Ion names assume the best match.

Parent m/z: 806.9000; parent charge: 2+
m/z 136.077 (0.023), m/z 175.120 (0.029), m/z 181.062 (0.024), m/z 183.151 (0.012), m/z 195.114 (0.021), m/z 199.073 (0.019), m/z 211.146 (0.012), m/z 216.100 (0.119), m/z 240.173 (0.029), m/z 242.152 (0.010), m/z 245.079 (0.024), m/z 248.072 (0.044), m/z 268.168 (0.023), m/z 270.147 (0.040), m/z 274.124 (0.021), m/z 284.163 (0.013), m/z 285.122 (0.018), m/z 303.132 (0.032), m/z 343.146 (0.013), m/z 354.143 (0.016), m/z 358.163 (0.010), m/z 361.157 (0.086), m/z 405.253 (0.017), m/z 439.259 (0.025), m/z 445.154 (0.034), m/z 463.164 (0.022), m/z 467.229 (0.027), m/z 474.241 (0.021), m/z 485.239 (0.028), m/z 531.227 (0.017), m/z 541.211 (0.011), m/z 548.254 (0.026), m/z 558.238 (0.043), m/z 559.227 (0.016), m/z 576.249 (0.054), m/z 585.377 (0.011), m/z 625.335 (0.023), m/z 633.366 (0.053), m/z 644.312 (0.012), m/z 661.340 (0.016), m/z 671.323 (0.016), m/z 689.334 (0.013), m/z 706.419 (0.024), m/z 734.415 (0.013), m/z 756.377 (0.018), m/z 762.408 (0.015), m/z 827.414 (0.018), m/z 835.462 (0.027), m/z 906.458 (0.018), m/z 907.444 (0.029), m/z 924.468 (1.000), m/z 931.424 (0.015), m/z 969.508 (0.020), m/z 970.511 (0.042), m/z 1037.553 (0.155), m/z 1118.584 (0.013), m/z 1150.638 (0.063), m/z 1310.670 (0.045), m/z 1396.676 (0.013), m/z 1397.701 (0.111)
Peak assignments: 175.120 is y1 +R, 625.335 is y5, 756.377 is y6 +M, 827.414 is y7 +A, 924.468 is y8 +P, 1037.553 is y9 +I, 1150.638 is y10 +L, 1310.670 is y11 +C(+57.02), 1397.701 is y12 +S, 216.100 is b2 +SQ, 303.132 is b3 +S, 463.164 is b4 +C(+57.02), 576.249 is b5 +L, 689.334 is b6 +I, 906.458 is y8-H2O, 907.444 is y8-NH3, 199.073 is b2-NH3, 285.122 is b3-H2O, 445.154 is b4-H2O, 558.238 is b5-H2O, 559.227 is b5-NH3, 671.323 is b6-H2O, 548.254 is a5, 661.340 is a6, 183.151 is internal IP-CO, 211.146 is internal IP, 248.072 is internal SC(+57.02), 274.124 is internal C(+57.02)L, 343.146 is internal SC(+57.02)L-H2O, 361.157 is internal SC(+57.02)L, 474.241 is internal SC(+57.02)LI, 136.077 is Imm-Y
Best match: SQSC(+57.02)LIPAMSSYLR 99%
Formula: C68H113N19O22S2 | Precursor mass error: +6.5 ppm | Matched intensity: 79% | Backbone bonds with an ion: 9 of 13 | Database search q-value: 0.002 | Observed mass: 1611.785 Da

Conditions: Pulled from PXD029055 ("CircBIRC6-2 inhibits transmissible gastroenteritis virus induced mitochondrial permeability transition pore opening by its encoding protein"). Taxon: Sus scrofa domesticus. Porcine IPEC-J2 cells overexpressing Flag-tagged BIRC6-236aa were infected with the virus. Lysates were immunoprecipitated with anti-Flag or control IgG in two replicates to identify interacting proteins, and one run analysed BIRC6-236aa peptides. Sample conditions: strain: IPEC-J2; material: cells; genotype: overexpression of Flag-BIRC6-236aa; treatment: TGEV infection; dose: 1 MOI; time: 12 h after infection. Protease: trypsin. The spectra come from Orbitrap Fusion Lumos, and fragmentation was by HCD.